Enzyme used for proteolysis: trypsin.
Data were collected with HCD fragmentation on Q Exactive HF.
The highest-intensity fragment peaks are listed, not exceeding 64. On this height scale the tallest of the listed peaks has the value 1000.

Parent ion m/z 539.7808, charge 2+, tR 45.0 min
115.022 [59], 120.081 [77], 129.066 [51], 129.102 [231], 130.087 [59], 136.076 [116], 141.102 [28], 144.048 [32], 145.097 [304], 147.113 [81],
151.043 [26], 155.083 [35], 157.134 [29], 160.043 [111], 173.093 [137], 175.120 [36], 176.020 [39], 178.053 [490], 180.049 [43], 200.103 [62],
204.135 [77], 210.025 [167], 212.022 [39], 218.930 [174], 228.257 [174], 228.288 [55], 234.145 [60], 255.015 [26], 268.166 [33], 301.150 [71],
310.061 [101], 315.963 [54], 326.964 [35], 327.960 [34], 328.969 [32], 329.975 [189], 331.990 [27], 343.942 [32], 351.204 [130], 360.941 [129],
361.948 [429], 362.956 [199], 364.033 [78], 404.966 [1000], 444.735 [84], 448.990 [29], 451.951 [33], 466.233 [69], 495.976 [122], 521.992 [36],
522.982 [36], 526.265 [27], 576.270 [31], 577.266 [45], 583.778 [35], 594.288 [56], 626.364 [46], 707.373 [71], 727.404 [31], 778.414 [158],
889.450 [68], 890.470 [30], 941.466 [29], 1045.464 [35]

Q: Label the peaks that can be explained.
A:
| m/z | ion |
|---|---|
| 147.113 | y1 +K |
| 204.135 | y2 +G |
| 351.204 | y3 +F |
| 466.233 | y4 +D |
| 594.288 | y5 +Q |
| 707.373 | y6 +I |
| 778.414 | y7 +A |
| 173.093 | b2 +TA |
| 301.150 | b3 +Q |
| 129.102 | y1-H2O |
| 130.087 | y1-NH3 |
| 576.270 | y5-H2O |
| 577.266 | y5-NH3 |
| 889.450 | y8-NH3 |
| 444.735 | y8-H2O++ |
| 155.083 | b2-H2O |
| 145.097 | a2 |
| 120.081 | Imm-F |

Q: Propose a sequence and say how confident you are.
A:
1. TAQAIQDFGK: very strong

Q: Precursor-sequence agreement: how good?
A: We calculate m/z 539.7800, so the error is +1.5 ppm.

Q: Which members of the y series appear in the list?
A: y1, y2, y3, y4, y5, y6 and y7.